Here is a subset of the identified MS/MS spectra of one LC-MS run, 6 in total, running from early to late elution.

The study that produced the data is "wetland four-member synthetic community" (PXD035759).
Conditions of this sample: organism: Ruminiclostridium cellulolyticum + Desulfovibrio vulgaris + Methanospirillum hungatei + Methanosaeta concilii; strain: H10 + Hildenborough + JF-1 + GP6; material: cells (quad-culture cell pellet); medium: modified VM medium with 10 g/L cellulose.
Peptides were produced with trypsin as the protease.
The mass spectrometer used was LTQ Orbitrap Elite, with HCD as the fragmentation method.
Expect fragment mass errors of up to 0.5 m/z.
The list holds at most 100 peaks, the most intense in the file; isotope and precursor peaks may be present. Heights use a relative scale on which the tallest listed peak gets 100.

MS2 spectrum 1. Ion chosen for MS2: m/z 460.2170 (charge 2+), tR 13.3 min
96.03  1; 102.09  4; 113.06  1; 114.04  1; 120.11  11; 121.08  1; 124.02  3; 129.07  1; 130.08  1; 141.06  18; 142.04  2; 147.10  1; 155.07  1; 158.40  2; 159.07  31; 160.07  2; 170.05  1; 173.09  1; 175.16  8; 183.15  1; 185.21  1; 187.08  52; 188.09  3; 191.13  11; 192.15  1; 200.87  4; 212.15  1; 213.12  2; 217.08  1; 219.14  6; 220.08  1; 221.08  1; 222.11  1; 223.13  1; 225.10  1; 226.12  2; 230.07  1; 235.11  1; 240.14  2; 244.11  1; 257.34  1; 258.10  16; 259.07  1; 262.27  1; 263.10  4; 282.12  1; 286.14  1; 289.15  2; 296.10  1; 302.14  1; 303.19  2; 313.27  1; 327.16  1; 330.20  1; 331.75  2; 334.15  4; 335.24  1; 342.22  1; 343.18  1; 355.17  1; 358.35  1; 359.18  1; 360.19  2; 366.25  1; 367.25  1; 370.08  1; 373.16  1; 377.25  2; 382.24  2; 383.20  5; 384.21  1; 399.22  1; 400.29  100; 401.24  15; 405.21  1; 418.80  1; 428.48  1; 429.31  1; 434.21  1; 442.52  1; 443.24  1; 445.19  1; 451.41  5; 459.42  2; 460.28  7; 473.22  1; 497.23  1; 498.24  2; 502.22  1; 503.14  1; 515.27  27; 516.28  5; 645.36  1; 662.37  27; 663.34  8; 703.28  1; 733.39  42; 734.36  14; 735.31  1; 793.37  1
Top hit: GEAFDPQR
Estimated probability: 99%
Modifications: none; Calculated mass: 918.4195 Da; Protein: Protein translocase subunit SecD (secD, B8I6M6); Location: 107-114; Taxon: Ruminiclostridium cellulolyticum
Fragment ions:
F immonium 120.11
a2+ 159.07
y1+ 175.16
b2+ 187.08
b3-H2O+ 240.14
b3+ 258.10
y2+ 303.19
y3-H2O+ 382.24
y3-NH3+ 383.20
y3-NH3+ M+1 384.21
y3+ 400.29
y3+ M+1 401.24
precursor-H2O++ 451.41
y4+ 515.27
y4+ M+1 516.28
y5+ 662.37
y5+ M+1 663.34
y6+ 733.39
y6+ M+1 734.36

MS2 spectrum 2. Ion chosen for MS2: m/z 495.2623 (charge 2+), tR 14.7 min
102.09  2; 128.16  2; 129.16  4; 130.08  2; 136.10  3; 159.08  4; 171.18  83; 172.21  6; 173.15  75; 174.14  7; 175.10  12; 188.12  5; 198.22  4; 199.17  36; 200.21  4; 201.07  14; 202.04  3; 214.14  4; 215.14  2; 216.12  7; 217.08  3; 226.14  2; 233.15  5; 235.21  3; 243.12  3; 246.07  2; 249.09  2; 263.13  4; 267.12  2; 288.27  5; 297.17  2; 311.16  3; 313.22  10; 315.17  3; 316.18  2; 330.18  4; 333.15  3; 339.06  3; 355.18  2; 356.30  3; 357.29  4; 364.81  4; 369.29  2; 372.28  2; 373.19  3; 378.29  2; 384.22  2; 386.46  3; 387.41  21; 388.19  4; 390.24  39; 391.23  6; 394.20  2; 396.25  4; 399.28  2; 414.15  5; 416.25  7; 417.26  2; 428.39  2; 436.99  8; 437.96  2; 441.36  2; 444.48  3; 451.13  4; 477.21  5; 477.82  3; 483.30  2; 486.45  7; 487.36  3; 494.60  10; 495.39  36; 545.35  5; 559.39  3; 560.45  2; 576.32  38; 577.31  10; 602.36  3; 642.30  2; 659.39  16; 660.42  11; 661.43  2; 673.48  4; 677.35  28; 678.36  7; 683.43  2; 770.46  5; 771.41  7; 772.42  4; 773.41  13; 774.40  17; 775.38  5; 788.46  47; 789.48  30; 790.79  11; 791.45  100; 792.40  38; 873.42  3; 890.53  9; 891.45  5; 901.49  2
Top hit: VVNTWGSAR
Estimated probability: 99%
Modifications: none; Calculated mass: 988.5090 Da; Protein: cellulase (Ccel_0735, B8I7V7); Location: 388-396; Taxon: Ruminiclostridium cellulolyticum
Fragment ions:
W immonium 159.08
a2+ 171.18
y1+ 175.10
b2+ 199.17
b3+ 313.22
y3-H2O+ 315.17
y3+ 333.15
y4-NH3+ 373.19
y7-H2O++ 387.41
y4+ 390.24
y4+ M+1 391.23
y8-H2O++ 436.99
y5+ 576.32
y5+ M+1 577.31
y6-H2O+ 659.39
y6+ 677.35
y6+ M+1 678.36
y7-H2O+ 773.41
y7-NH3+ 774.40
y7-NH3+ M+1 775.38
y7+ 791.45
y7+ M+1 792.40
y8-NH3+ 873.42
y8+ 890.53
y8+ M+1 891.45

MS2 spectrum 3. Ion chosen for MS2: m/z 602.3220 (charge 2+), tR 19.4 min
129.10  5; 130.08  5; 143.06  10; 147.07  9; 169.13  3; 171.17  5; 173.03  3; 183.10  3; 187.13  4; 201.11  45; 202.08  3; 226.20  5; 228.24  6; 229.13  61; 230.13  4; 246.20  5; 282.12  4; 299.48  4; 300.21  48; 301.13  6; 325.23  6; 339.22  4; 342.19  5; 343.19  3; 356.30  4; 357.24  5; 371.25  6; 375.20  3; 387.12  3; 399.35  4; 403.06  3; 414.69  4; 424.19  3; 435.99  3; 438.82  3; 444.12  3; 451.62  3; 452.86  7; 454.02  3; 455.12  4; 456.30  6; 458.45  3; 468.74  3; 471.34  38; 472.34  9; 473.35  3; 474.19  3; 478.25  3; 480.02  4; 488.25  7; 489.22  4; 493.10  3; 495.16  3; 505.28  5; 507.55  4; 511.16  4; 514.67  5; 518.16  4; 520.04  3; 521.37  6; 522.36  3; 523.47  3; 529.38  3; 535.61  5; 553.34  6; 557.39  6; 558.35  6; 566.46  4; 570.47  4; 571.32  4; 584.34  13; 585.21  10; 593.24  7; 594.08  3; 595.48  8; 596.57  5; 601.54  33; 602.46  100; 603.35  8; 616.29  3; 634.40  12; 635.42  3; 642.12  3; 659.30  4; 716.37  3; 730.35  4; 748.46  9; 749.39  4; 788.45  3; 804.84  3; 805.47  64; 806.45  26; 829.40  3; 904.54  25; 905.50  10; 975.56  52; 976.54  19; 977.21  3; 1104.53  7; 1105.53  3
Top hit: VEAVGNYPQVK
Estimated probability: 99%
Modifications: none; Calculated mass: 1202.6295 Da; Protein: Peptidase S74 domain-containing protein (Ccel_1519, B8I245); Location: 50-60; Taxon: Ruminiclostridium cellulolyticum
Fragment ions:
y1-H2O+ 129.10
y1+ 147.07
a2+ 201.11
y2-H2O+ 228.24
b2+ 229.13
y2+ 246.20
b3-H2O+ 282.12
b3+ 300.21
y3-H2O+ 356.30
y3-NH3+ 357.24
a4+ 371.25
b4+ 399.35
y8++ 452.86
b5+ 456.30
y4+ 471.34
y4+ M+1 472.34
y9++ 488.25
b6-NH3+ 553.34
b6+ 570.47
precursor-H2O++ 593.24
y5+ 634.40
y5+ M+1 635.42
b7-NH3+ 716.37
y6+ 748.46
y6+ M+1 749.39
y7-NH3+ 788.45
y7+ 805.47
y7+ M+1 806.45
y8+ 904.54
y8+ M+1 905.50
y9+ 975.56
y9+ M+1 976.54
y10+ 1104.53
y10+ M+1 1105.53

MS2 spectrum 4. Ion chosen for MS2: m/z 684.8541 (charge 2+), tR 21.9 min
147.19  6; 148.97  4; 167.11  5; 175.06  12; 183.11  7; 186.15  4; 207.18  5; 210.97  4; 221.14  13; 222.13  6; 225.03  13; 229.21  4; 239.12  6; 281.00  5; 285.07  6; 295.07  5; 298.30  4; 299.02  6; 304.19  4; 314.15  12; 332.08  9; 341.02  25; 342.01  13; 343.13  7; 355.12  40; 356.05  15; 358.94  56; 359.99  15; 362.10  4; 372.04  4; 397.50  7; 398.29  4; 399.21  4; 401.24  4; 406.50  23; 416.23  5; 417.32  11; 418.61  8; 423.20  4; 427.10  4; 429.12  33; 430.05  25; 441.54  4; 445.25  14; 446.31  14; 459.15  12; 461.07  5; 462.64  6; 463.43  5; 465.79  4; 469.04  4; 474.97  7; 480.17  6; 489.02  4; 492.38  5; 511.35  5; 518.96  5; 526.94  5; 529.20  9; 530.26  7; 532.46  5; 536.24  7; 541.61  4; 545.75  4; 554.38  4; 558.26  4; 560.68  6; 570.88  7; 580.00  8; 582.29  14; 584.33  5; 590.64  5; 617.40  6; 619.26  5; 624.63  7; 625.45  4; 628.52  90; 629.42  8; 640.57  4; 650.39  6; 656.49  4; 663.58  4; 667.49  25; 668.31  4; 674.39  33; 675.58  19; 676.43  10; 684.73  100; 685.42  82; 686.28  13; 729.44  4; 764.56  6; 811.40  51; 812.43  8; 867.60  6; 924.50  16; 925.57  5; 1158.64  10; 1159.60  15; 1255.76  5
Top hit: IPSFIHGGQQER
Estimated probability: 99%
Modifications: none; Calculated mass: 1367.6946 Da; Protein: Cysteine desulfurase IscS (iscS, B8I3D7); Location: 222-233; Taxon: Ruminiclostridium cellulolyticum
Fragment ions:
y1+ 175.06
a2+ 183.11
b3+ 298.30
y2+ 304.19
y7++ 406.50
a4+ 417.32
b4+ 445.25
b5+ 558.26
y10++ 580.00
y5+ 617.40
y11++ 628.52
a6+ 667.49
y6+ 674.39
y6+ M+1 675.58
y7+ 811.40
y7+ M+1 812.43
y8+ 924.50
y8+ M+1 925.57
y10+ 1158.64
y11+ 1255.76

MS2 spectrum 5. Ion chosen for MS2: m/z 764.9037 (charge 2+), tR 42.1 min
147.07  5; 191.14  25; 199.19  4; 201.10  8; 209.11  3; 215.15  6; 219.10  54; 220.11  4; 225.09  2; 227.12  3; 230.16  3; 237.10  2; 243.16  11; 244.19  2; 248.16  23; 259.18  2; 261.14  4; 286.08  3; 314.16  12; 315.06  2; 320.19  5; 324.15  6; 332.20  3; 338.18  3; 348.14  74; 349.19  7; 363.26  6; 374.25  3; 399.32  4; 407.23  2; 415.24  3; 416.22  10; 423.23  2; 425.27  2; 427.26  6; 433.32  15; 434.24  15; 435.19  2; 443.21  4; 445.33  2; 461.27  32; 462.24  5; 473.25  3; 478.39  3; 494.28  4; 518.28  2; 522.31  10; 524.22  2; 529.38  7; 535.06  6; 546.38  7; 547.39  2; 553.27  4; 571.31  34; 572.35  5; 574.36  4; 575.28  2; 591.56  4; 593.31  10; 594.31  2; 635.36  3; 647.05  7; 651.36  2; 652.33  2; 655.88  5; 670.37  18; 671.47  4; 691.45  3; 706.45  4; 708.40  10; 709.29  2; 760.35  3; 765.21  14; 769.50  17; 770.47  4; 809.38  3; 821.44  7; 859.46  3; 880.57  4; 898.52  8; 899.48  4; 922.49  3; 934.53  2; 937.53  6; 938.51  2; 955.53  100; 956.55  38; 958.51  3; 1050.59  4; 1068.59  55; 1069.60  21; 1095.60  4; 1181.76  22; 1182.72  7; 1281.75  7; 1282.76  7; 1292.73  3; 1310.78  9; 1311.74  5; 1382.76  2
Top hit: FAELLGEVVHADTK
Estimated probability: 99%
Modifications: none; Calculated mass: 1527.7933 Da; Protein: Rubrerythrin (Ccel_0902, B8I8P1); Location: 109-122; Taxon: Ruminiclostridium cellulolyticum
Fragment ions:
y1+ 147.07
a2+ 191.14
b2-H2O+ 201.10
b2+ 219.10
y2-H2O+ 230.16
y2+ 248.16
a3+ 320.19
b3+ 348.14
y3+ 363.26
y4-H2O+ 416.22
a4+ 433.32
y4+ 434.24
y4+ M+1 435.19
b4-H2O+ 443.21
b4+ 461.27
b4+ M+1 462.24
a5+ 546.38
y5-H2O+ 553.27
y5+ 571.31
y5+ M+1 572.35
b5+ 574.36
y12++ 655.88
y6+ 670.37
y6+ M+1 671.47
b7+ 760.35
y7+ 769.50
y7+ M+1 770.47
b8+ 859.46
y8-H2O+ 880.57
y8+ 898.52
y8+ M+1 899.48
y9-H2O+ 937.53
y9+ 955.53
y9+ M+1 956.55
b9+ 958.51
y10-H2O+ 1050.59
y10+ 1068.59
y10+ M+1 1069.60
b10+ 1095.60
y11+ 1181.76
y11+ M+1 1182.72
b12+ 1281.75
b12+ M+1 1282.76
y12-H2O+ 1292.73
y12+ 1310.78
y12+ M+1 1311.74
b13+ 1382.76

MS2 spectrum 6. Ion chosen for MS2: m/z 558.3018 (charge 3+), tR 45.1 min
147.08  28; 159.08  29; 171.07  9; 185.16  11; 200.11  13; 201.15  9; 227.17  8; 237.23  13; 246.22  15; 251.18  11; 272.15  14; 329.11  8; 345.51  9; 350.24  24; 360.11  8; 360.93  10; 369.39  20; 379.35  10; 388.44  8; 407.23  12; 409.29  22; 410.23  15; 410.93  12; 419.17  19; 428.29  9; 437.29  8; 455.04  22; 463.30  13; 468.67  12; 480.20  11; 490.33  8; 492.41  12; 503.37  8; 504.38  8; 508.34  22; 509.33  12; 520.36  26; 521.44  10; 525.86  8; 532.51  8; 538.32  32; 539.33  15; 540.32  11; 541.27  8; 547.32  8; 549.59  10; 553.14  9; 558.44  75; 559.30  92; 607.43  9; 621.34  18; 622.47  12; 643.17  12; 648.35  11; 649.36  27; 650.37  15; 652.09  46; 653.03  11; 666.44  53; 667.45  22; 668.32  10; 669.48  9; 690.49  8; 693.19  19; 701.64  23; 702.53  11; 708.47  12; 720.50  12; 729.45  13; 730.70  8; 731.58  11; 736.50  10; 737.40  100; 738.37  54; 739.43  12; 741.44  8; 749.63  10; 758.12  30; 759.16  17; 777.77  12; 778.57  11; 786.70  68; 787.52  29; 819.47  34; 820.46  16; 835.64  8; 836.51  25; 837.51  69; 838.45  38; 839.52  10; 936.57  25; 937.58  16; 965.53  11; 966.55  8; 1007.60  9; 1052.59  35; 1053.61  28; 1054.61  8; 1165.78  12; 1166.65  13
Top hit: TGLVHISEVAQEYVK
Estimated probability: 99%
Modifications: none; Calculated mass: 1671.8832 Da; Protein: RNA binding S1 domain protein (Ccel_3080, B8I046); Location: 30-44; Taxon: Ruminiclostridium cellulolyticum
Fragment ions:
y1+ 147.08
b2+ 159.08
y2+ 246.22
b3+ 272.15
y6++ 369.39
y3+ 409.29
b5-H2O+ 490.33
b10++ 504.38
b5+ 508.34
y4-H2O+ 520.36
y4-H2O+ M+1 521.44
y4+ 538.32
b6+ 621.34
y5-H2O+ 648.35
y5-NH3+ 649.36
y5-NH3+ M+1 650.37
y11++ 652.09
y5+ 666.44
y5+ M+1 667.45
b7-H2O+ 690.49
y12++ 701.64
b7+ 708.47
y6+ 737.40
y6+ M+1 738.37
y13++ 758.12
y14++ 786.70
b8-H2O+ or y7-NH3+ 819.47
y7+ 836.51
b8+ 837.51
b8+ M+1 838.45
b9+ 936.57
b9+ M+1 937.58
y8+ 965.53
y8+ M+1 966.55
b10+ 1007.60
y9+ 1052.59
y9+ M+1 1053.61